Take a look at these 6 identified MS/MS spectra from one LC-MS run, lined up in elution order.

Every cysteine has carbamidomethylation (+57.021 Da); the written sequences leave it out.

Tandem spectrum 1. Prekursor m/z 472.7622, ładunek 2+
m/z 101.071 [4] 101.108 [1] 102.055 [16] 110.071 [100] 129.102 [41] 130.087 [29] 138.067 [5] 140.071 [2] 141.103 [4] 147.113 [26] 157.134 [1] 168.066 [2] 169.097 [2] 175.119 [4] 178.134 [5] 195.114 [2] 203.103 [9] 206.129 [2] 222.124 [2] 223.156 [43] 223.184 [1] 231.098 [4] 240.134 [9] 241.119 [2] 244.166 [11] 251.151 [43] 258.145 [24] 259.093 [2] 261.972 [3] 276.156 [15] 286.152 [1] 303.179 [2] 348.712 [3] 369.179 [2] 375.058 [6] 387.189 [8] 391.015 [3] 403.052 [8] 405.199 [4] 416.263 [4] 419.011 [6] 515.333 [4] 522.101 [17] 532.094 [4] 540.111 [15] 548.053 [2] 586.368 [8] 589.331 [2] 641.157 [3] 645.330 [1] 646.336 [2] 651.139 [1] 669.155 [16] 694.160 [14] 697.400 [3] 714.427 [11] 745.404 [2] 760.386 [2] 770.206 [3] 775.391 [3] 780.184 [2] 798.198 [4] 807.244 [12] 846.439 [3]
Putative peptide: TEQAVLQR
Est. probability: 90%
Share of listed intensity explained: 12%
Order not shown by the fragments: T1-E2
Fragment assignments:
m/z 101.071 [4](imm(Q)) 101.108 [1](?) 102.055 [16](imm(E)) 110.071 [100](?) 129.102 [41](?) 130.087 [29](?) 138.067 [5](?) 140.071 [2](?) 141.103 [4](?) 147.113 [26](?) 157.134 [1](?) 168.066 [2](?) 169.097 [2](?) 175.119 [4](y1) 178.134 [5](?) 195.114 [2](?) 203.103 [9](a2) 206.129 [2](?) 222.124 [2](?) 223.156 [43](?) 223.184 [1](?) 231.098 [4](b2) 240.134 [9](?) 241.119 [2](?) 244.166 [11](?) 251.151 [43](?) 258.145 [24](?) 259.093 [2](?) 261.972 [3](?) 276.156 [15](?) 286.152 [1](y2-17) 303.179 [2](y2) 348.712 [3](?) 369.179 [2](?) 375.058 [6](?) 387.189 [8](?) 391.015 [3](?) 403.052 [8](?) 405.199 [4](?) 416.263 [4](y3) 419.011 [6](?) 515.333 [4](y4) 522.101 [17](?) 532.094 [4](?) 540.111 [15](?) 548.053 [2](?) 586.368 [8](y5) 589.331 [2](?) 641.157 [3](?) 645.330 [1](?) 646.336 [2](?) 651.139 [1](?) 669.155 [16](?) 694.160 [14](?) 697.400 [3](y6-17) 714.427 [11](y6) 745.404 [2](?) 760.386 [2](?) 770.206 [3](?) 775.391 [3](?) 780.184 [2](?) 798.198 [4](?) 807.244 [12](?) 846.439 [3](?)

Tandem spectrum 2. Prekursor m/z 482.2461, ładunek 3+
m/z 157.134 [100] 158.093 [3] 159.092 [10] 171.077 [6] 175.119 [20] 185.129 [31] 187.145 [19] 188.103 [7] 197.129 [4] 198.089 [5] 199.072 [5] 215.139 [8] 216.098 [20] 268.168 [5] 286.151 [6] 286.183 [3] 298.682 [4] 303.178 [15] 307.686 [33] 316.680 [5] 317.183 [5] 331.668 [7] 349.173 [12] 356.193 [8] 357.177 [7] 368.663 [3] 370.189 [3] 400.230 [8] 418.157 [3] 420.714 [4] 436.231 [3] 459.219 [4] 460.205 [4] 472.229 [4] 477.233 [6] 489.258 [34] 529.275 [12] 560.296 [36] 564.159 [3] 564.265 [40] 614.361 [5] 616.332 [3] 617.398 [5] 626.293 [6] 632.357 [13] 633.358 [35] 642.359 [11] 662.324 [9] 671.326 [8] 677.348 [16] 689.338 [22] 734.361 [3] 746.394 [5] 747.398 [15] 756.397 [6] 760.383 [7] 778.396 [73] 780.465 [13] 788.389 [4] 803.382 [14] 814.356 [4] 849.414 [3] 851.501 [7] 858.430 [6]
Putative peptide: RKDELNEAWQR
Est. probability: 90%
Share of listed intensity explained: 28%
Order not shown by the fragments: R1-D3
Fragment assignments:
m/z 157.134 [100](?) 158.093 [3](y1-17) 159.092 [10](imm(W)) 171.077 [6](?) 175.119 [20](y1) 185.129 [31](?) 187.145 [19](?) 188.103 [7](?) 197.129 [4](?) 198.089 [5](?) 199.072 [5](?) 215.139 [8](?) 216.098 [20](?) 268.168 [5](?) 286.151 [6](y2-17) 286.183 [3](?) 298.682 [4](?) 303.178 [15](y2) 307.686 [33](?) 316.680 [5](?) 317.183 [5](?) 331.668 [7](?) 349.173 [12](?) 356.193 [8](?) 357.177 [7](int(ELN)) 368.663 [3](?) 370.189 [3](b6-17^2+) 400.230 [8](b3) 418.157 [3](?) 420.714 [4](?) 436.231 [3](?) 459.219 [4](?) 460.205 [4](?) 472.229 [4](y3-17) 477.233 [6](?) 489.258 [34](y3) 529.275 [12](b4) 560.296 [36](y4) 564.159 [3](?) 564.265 [40](?) 614.361 [5](a5) 616.332 [3](?) 617.398 [5](?) 626.293 [6](?) 632.357 [13](?) 633.358 [35](?) 642.359 [11](b5) 662.324 [9](?) 671.326 [8](y5-18) 677.348 [16](?) 689.338 [22](y5) 734.361 [3](?) 746.394 [5](?) 747.398 [15](?) 756.397 [6](b6) 760.383 [7](?) 778.396 [73](?) 780.465 [13](?) 788.389 [4](?) 803.382 [14](y6) 814.356 [4](?) 849.414 [3](?) 851.501 [7](?) 858.430 [6](?)
Likely interfering peptide: AITLSQSDK, 2+, precursor 481.76. Ions: b2 (185.13), y3 (349.17), y4 (477.23), y5 (564.27), y6 (677.35), y7 (778.40)

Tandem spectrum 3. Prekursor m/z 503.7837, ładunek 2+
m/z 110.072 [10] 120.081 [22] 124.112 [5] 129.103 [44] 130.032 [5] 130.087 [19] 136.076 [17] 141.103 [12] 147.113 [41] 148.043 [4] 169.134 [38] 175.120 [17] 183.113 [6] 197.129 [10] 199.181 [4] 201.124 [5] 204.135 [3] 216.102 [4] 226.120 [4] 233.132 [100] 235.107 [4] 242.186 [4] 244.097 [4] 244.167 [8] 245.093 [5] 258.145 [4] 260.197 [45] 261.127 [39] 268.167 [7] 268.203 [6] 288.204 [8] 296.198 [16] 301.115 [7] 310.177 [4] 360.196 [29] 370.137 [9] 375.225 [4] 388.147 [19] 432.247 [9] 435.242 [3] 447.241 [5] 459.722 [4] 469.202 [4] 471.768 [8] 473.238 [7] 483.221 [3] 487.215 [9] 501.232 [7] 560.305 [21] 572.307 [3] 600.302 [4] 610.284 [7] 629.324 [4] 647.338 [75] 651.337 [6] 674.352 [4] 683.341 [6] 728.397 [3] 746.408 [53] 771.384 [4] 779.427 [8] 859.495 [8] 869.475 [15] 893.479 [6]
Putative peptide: LNKDFLEK
Est. probability: 90%
Share of listed intensity explained: 18%
Order not shown by the fragments: D4-E7
Fragment assignments:
m/z 110.072 [10](?) 120.081 [22](imm(F)) 124.112 [5](?) 129.103 [44](y1-18) 130.032 [5](?) 130.087 [19](y1-17) 136.076 [17](?) 141.103 [12](?) 147.113 [41](y1) 148.043 [4](?) 169.134 [38](?) 175.120 [17](?) 183.113 [6](?) 197.129 [10](?) 199.181 [4](?) 201.124 [5](?) 204.135 [3](?) 216.102 [4](?) 226.120 [4](?) 233.132 [100](?) 235.107 [4](?) 242.186 [4](?) 244.097 [4](?) 244.167 [8](?) 245.093 [5](?) 258.145 [4](y2-18) 260.197 [45](?) 261.127 [39](?) 268.167 [7](?) 268.203 [6](?) 288.204 [8](?) 296.198 [16](?) 301.115 [7](?) 310.177 [4](?) 360.196 [29](?) 370.137 [9](?) 375.225 [4](?) 388.147 [19](?) 432.247 [9](?) 435.242 [3](?) 447.241 [5](y7^2+) 459.722 [4](?) 469.202 [4](?) 471.768 [8](?) 473.238 [7](?) 483.221 [3](?) 487.215 [9](?) 501.232 [7](?) 560.305 [21](?) 572.307 [3](?) 600.302 [4](?) 610.284 [7](?) 629.324 [4](?) 647.338 [75](?) 651.337 [6](y5) 674.352 [4](?) 683.341 [6](?) 728.397 [3](?) 746.408 [53](?) 771.384 [4](?) 779.427 [8](y6) 859.495 [8](?) 869.475 [15](?) 893.479 [6](y7)
Likely interfering peptide: M(+15.99)LVSGAGDIK, 2+, precursor 503.76. Ions: y2 (260.20), b2 (261.13), b3 (360.20), y3 (375.23), y4 (432.25), y6 (560.31), y7 (647.34), y8 (746.41), y9 (859.50)

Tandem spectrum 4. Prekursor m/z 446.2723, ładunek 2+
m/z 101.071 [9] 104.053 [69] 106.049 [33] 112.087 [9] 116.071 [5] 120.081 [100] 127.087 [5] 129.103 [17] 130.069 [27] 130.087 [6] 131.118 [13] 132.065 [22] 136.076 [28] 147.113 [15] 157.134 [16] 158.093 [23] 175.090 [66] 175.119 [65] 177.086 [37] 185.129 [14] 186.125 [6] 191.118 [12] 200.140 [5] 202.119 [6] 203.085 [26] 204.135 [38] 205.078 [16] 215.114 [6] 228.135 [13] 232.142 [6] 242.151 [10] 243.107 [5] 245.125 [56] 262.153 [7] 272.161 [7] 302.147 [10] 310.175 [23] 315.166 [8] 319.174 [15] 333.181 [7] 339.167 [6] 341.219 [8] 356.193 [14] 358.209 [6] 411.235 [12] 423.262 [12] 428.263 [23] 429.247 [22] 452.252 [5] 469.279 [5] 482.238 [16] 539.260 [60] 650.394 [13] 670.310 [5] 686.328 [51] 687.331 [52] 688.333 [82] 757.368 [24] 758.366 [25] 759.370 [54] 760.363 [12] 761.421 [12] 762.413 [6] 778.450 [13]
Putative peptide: IQNIIYK
Est. probability: 90%
Share of listed intensity explained: 14%
Order not shown by the fragments: none
Fragment assignments:
m/z 101.071 [9](imm(Q)) 104.053 [69](?) 106.049 [33](?) 112.087 [9](?) 116.071 [5](?) 120.081 [100](?) 127.087 [5](?) 129.103 [17](y1-18) 130.069 [27](?) 130.087 [6](y1-17) 131.118 [13](?) 132.065 [22](?) 136.076 [28](imm(Y)) 147.113 [15](y1) 157.134 [16](?) 158.093 [23](?) 175.090 [66](?) 175.119 [65](?) 177.086 [37](?) 185.129 [14](?) 186.125 [6](?) 191.118 [12](?) 200.140 [5](?) 202.119 [6](?) 203.085 [26](?) 204.135 [38](?) 205.078 [16](?) 215.114 [6](?) 228.135 [13](?) 232.142 [6](?) 242.151 [10](b2) 243.107 [5](?) 245.125 [56](?) 262.153 [7](?) 272.161 [7](?) 302.147 [10](?) 310.175 [23](y2) 315.166 [8](?) 319.174 [15](?) 333.181 [7](?) 339.167 [6](b3-17) 341.219 [8](?) 356.193 [14](b3) 358.209 [6](?) 411.235 [12](?) 423.262 [12](y3) 428.263 [23](?) 429.247 [22](?) 452.252 [5](b4-17) 469.279 [5](b4) 482.238 [16](?) 539.260 [60](?) 650.394 [13](y5) 670.310 [5](?) 686.328 [51](?) 687.331 [52](?) 688.333 [82](?) 757.368 [24](?) 758.366 [25](?) 759.370 [54](?) 760.363 [12](?) 761.421 [12](y6-17) 762.413 [6](?) 778.450 [13](y6)
Likely interfering peptide: MAFGYSGR, 2+, precursor 444.71. Ions: y1 (175.12), b2 (203.09), y2 (232.14), y3 (319.17), y4 (482.24), y5 (539.26), y6 (686.33), y7 (757.37)

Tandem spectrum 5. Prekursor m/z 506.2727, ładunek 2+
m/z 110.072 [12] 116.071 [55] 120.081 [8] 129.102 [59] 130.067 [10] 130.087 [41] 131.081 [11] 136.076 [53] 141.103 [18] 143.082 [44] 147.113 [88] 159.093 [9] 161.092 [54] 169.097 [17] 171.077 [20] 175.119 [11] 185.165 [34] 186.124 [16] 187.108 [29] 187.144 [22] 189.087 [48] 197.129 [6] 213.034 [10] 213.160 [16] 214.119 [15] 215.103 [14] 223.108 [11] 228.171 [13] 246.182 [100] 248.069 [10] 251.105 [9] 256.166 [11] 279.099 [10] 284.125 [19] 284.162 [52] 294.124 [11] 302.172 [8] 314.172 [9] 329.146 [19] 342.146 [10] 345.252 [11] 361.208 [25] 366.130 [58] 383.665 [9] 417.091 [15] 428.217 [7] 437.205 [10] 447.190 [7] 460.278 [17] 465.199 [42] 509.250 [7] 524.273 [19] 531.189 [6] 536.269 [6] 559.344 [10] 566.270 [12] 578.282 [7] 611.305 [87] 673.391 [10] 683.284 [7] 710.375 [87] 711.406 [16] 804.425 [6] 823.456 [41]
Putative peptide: STIVSYDVK
Est. probability: 99%
Share of listed intensity explained: 67%
Order not shown by the fragments: S1-T2
Fragment assignments:
m/z 110.072 [12](?) 116.071 [55](?) 120.081 [8](?) 129.102 [59](y1-18) 130.067 [10](?) 130.087 [41](y1-17) 131.081 [11](?) 136.076 [53](imm(Y)) 141.103 [18](?) 143.082 [44](?) 147.113 [88](y1) 159.093 [9](?) 161.092 [54](a2) 169.097 [17](int(VS-18)) 171.077 [20](b2-18) 175.119 [11](?) 185.165 [34](int(IV-28)) 186.124 [16](?) 187.108 [29](int(VS)) 187.144 [22](?) 189.087 [48](b2) 197.129 [6](?) 213.034 [10](?) 213.160 [16](int(IV)) 214.119 [15](?) 215.103 [14](int(DV)) 223.108 [11](int(SY-28)) 228.171 [13](y2-18) 246.182 [100](y2) 248.069 [10](?) 251.105 [9](int(SY)) 256.166 [11](?) 279.099 [10](int(YD)) 284.125 [19](?) 284.162 [52](b3-18) 294.124 [11](?) 302.172 [8](b3) 314.172 [9](?) 329.146 [19](?) 342.146 [10](?) 345.252 [11](?) 361.208 [25](y3) 366.130 [58](int(SYD)) 383.665 [9](?) 417.091 [15](?) 428.217 [7](?) 437.205 [10](?) 447.190 [7](?) 460.278 [17](?) 465.199 [42](int(VSYD)) 509.250 [7](?) 524.273 [19](y4) 531.189 [6](?) 536.269 [6](?) 559.344 [10](?) 566.270 [12](?) 578.282 [7](?) 611.305 [87](y5) 673.391 [10](?) 683.284 [7](?) 710.375 [87](y6) 711.406 [16](?) 804.425 [6](?) 823.456 [41](y7)

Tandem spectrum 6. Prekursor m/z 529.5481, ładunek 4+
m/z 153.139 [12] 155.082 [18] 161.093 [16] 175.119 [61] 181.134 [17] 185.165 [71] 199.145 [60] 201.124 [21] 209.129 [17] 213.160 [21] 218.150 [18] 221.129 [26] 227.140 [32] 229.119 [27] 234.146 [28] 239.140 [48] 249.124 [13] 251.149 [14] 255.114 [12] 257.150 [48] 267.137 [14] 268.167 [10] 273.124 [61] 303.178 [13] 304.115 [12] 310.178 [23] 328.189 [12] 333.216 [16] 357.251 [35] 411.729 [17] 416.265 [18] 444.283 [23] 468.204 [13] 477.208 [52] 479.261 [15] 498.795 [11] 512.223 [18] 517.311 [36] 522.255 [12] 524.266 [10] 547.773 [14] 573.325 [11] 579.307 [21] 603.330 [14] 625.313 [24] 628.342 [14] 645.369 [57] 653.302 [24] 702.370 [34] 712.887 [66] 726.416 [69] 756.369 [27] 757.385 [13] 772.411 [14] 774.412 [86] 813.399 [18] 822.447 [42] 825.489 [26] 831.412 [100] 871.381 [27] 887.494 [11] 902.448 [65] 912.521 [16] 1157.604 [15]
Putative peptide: IVEVLHPGLPTHPQHEIAK
Est. probability: 90%
Share of listed intensity explained: 18%
Order not shown by the fragments: I1-V2, V4-H6, P7-L9, P10-H12, P13-I17, A18-K19
Fragment assignments:
m/z 153.139 [12](?) 155.082 [18](?) 161.093 [16](?) 175.119 [61](?) 181.134 [17](?) 185.165 [71](a2) 199.145 [60](?) 201.124 [21](y2-17) 209.129 [17](?) 213.160 [21](b2) 218.150 [18](y2) 221.129 [26](?) 227.140 [32](?) 229.119 [27](?) 234.146 [28](?) 239.140 [48](?) 249.124 [13](?) 251.149 [14](?) 255.114 [12](?) 257.150 [48](?) 267.137 [14](?) 268.167 [10](?) 273.124 [61](?) 303.178 [13](?) 304.115 [12](?) 310.178 [23](?) 328.189 [12](?) 333.216 [16](?) 357.251 [35](?) 411.729 [17](y7^2+) 416.265 [18](?) 444.283 [23](?) 468.204 [13](?) 477.208 [52](?) 479.261 [15](?) 498.795 [11](?) 512.223 [18](?) 517.311 [36](?) 522.255 [12](?) 524.266 [10](?) 547.773 [14](?) 573.325 [11](?) 579.307 [21](y10^2+) 603.330 [14](?) 625.313 [24](?) 628.342 [14](?) 645.369 [57](?) 653.302 [24](?) 702.370 [34](?) 712.887 [66](y13^2+) 726.416 [69](?) 756.369 [27](?) 757.385 [13](?) 772.411 [14](y14-18^2+) 774.412 [86](?) 813.399 [18](?) 822.447 [42](y7) 825.489 [26](?) 831.412 [100](?) 871.381 [27](?) 887.494 [11](y16^2+) 902.448 [65](?) 912.521 [16](?) 1157.604 [15](y10)
Likely interfering peptide: TSDMTFMAR, 2+, precursor 530.23. Ions: y1 (175.12), b3 (304.12), y4 (524.27), y5 (625.31), y7 (871.38)

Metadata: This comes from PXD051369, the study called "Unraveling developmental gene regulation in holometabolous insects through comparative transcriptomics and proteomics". The specimen is from Bombyx mori. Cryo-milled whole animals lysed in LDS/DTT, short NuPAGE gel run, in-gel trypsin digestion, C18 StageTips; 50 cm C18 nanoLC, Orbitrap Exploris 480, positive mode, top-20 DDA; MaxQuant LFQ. The sample: material: whole animal; time: pupa, day 3 post-pupation; stage: pupa. The digesting enzyme was trypsin. Spectra from Orbitrap Exploris 480, fragmentation method HCD.